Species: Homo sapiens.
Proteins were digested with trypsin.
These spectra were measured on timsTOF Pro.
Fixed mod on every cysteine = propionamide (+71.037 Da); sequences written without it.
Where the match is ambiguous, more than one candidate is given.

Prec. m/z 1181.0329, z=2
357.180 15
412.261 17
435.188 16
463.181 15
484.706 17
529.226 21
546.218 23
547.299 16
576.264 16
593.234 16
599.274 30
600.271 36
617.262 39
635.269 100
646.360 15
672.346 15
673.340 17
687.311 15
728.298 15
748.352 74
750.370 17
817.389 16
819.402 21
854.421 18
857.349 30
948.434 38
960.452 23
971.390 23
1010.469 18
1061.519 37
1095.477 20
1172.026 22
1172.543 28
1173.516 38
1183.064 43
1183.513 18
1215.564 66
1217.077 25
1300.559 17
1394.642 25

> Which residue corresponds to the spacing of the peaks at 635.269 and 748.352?
Between the peaks lies a gap of 113.083, matching leucine or isoleucine (L/I), for which the residue mass is 113.084.

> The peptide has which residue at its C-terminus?
Serine, symbol S.

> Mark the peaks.
mz,ion
599.274,y5
857.349,y7 +EE
971.390,y8 +N
1300.559,y11 +DTL
435.188,b4
635.269,b6 +EA
748.352,b7 +I
948.434,b9 +AE
1061.519,b10 +L
546.218,b5-H2O
617.262,b6-H2O
1172.026,p-H2O^2
357.180,internal-LNE
463.181,internal-AFDE

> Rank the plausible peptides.
TAFDEAIAELDTLNEESYKDS 0.99

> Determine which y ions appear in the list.
y5, y7, y8 and y11.

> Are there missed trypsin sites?
Cleavage was missed after K19, for a total of 1.

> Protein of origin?
14-3-3 protein beta/alpha (YWHAB, P31946), residues 196 to 216.